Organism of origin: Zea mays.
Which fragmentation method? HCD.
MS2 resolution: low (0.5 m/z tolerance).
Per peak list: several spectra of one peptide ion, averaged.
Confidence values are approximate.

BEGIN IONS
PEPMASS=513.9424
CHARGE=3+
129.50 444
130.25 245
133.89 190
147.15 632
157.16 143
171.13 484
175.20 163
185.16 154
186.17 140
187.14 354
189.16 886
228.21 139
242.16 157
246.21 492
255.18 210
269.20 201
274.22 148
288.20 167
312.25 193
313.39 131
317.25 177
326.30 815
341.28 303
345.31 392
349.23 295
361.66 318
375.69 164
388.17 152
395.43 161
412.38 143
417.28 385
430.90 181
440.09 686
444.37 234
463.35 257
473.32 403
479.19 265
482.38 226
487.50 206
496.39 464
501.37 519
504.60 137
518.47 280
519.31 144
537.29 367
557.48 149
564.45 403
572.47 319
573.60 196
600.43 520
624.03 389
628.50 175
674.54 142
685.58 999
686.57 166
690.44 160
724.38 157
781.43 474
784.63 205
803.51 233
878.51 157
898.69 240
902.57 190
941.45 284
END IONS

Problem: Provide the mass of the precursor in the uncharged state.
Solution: From (m/z − 1.00728) × 3 we get 1538.805 Da.

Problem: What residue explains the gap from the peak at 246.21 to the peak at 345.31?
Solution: Spacing 99.10 -> valine (V), residue mass 99.07.

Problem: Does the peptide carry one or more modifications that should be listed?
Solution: No modifications to list.

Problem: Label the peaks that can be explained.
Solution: 175.20 = y1 +R, 246.21 = y2 +A, 345.31 = y3 +V, 473.32 = y4 +Q, 600.43 = y12++, 685.58 = y14++ +AV, 171.13 = b2 +AV, 242.16 = b3 +A, 341.28 = b4 +V, 412.38 = b5 +A, 349.23 = b8++ +ADV, 157.16 = y1-H2O, 228.21 = y2-H2O, 674.54 = b15-H2O++

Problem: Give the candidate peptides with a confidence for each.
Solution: AVAVAADVSDPAQVAR (99%)

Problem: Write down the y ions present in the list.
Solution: y1, y2, y3, y4, y12 and y14.

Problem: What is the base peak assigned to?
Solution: m/z 685.58: y14++, the last 14 residues (AVAADVSDPAQVAR), charge 2+.

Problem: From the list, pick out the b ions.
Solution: b2, b3, b4, b5 and b8.